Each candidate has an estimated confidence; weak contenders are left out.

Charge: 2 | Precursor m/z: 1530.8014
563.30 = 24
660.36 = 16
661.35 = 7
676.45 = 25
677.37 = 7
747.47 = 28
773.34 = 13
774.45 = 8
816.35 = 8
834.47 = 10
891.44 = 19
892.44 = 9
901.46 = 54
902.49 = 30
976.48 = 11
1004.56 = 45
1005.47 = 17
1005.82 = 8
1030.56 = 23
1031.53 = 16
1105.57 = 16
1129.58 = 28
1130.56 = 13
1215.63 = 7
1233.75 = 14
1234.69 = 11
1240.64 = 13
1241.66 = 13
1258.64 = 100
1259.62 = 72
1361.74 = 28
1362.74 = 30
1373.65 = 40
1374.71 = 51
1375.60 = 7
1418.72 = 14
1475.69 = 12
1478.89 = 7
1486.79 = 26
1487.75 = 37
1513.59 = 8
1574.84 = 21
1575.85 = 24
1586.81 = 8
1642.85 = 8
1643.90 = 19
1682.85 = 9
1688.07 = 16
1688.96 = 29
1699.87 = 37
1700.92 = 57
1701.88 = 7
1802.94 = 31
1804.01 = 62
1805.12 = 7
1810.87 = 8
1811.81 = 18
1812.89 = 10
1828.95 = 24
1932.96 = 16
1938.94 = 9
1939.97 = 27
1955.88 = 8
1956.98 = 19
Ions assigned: 1258.64 (y11); 1259.62 (y11 isotope); 901.46 (y8); 1004.56 (b7); 1373.65 (y12); 1699.87 (y16); 1802.94 (b15); 902.49 (y8 isotope); 1362.74 (b10 isotope); 1129.58 (y10); 747.47 (b4); 1361.74 (b10); 1486.79 (y13); 676.45 (b3); 1575.85 (b13 isotope); 563.30 (b2); 1030.56 (y9); 1574.84 (b13); 891.44 (b6); 1005.47 (b7 isotope); 660.36 (y5); 1105.57 (b8); 1031.53 (y9 isotope); 1233.75 (b9); 1418.72 (b11); 1241.66 (y11-NH3); 1130.56 (y10 isotope); 1240.64 (y11-H2O or y24-H2O++); 773.34 (y6); 1475.69 (b12); 1234.69 (b9 isotope); 976.48 (a7); 834.47 (b5); 1938.94 (y18-NH3); 1682.85 (y16-NH3); 892.44 (b6 isotope); 1642.85 (y15); 1955.88 (y18); 1810.87 (y17-NH3); 774.45 (y6 isotope); 816.35 (b5-H2O); 677.37 (b3 isotope); 1215.63 (b9-H2O); 661.35 (y5 isotope)
ID: (tmtpro)-EEIASGITQQGGVIDEVEGALGWELR
Probability: 0.99
Backbone bonds with an ion: 19 of 25; Source protein: DUF3710 domain-containing protein (KY5_5998, A0A291QHM4); Organism: Streptomyces formicae; Precursor neutral mass: 3059.588 Da

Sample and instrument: The origin of the sample is Streptomyces formicae. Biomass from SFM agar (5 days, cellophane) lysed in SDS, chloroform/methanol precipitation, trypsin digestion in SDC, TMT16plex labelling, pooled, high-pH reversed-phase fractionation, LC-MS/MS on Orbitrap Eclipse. Proteins were digested with trypsin. The peptide ions were fragmented by CID; the mass spectrometer was Orbitrap Eclipse. Expect fragment mass errors of up to 0.5 m/z.